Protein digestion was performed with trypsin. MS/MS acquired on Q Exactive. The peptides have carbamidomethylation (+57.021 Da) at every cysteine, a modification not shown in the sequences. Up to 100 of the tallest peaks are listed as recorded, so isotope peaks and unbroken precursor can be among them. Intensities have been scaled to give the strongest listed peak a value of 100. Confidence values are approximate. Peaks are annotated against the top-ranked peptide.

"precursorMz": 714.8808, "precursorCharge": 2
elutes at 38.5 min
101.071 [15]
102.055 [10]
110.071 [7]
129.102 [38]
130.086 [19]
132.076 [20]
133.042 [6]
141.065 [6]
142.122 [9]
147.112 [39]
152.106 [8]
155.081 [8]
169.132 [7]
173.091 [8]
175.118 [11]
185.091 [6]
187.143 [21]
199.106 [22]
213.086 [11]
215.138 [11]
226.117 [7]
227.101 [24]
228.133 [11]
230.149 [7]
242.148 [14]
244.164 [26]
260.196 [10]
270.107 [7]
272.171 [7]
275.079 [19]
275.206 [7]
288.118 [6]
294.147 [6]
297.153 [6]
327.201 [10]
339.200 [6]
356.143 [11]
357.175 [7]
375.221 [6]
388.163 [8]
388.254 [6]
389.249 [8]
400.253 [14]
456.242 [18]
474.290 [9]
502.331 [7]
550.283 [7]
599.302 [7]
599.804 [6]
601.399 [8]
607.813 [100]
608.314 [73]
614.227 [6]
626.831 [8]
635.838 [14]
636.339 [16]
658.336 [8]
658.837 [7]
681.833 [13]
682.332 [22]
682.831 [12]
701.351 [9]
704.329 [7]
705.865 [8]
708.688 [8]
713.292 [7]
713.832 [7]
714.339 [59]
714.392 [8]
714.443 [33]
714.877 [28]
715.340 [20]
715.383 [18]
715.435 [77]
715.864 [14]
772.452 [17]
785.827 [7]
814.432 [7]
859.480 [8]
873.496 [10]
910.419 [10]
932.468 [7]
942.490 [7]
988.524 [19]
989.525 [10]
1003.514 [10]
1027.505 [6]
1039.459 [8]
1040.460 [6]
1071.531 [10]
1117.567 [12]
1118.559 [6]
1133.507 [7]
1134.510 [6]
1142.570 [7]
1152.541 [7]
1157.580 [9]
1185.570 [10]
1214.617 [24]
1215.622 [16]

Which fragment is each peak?
y1+	147.11
y2+	275.21
y3+	389.25
y4+	502.33
y5+	601.40
y7+	859.48
y8+	988.52
y9+	1117.57
y10+	1214.62
y10++	607.81
y11++	658.34
b2+	215.14
y1-H2O+	129.10
y1-NH3+	130.09
y9-H2O++	550.28
y10-NH3++	599.30
a2+	187.14
prec++	714.88
VLN internal	327.20
PEE internal	356.14
EVLN internal	456.24
PEEEE internal	614.23
PEEEEV internal	713.29
imm. E	102.06
y10-NH3++ 13C	599.80
y10++ 13C	608.31
y11++ 13C	658.84
prec++ 13C	715.38
y8+ 13C	989.53
y10+ 13C	1215.62

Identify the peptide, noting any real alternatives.
LTPEEEEVLNKK - 0.99

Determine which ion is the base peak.
m/z 607.813 is identified as y10++, representing the last 10 residues (PEEEEVLNKK), charge 2+.